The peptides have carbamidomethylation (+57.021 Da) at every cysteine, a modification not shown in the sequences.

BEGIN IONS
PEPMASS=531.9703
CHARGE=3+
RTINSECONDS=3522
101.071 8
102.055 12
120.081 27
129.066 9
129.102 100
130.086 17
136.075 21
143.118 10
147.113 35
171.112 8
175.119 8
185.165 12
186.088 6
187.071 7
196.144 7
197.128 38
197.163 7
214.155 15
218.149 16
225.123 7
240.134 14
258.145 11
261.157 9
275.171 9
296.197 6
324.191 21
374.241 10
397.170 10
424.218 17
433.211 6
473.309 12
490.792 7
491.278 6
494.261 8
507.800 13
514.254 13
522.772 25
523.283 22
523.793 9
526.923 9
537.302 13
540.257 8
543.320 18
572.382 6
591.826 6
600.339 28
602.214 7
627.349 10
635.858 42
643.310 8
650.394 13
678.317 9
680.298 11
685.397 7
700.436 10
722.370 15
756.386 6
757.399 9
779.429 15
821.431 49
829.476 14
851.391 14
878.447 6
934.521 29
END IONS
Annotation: 101.071 = imm(Q), 102.055 = imm(E), 129.102 = y1-H2O, 130.086 = y1-NH3, 147.113 = y1, 197.128 = a2, 225.123 = b2, 258.145 = y2-NH3, 275.171 = y2, 296.197 = a3, 324.191 = b3, 374.241 = y3, 473.309 = y4, 507.800 = y10(2+), 543.320 = y11(2+), 572.382 = y5, 591.826 = y12-NH3(2+), 600.339 = y12(2+), 627.349 = y13-NH3(2+), 635.858 = y13(2+), 685.397 = y14(2+), 700.436 = y7, 829.476 = y8
Call: [-17.0265]-QIVANAGKEGAVVVQK
Match confidence: 0.99
Calculated monoisotopic mass: 1592.8886 Da; Precursor error: +0.3 ppm; Matched intensity: 46%; Observed mass: 1592.889 Da

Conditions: Peptides were produced with trypsin as the protease. The fragmentation method was HCD, and the measurements were made on Orbitrap Exploris 480.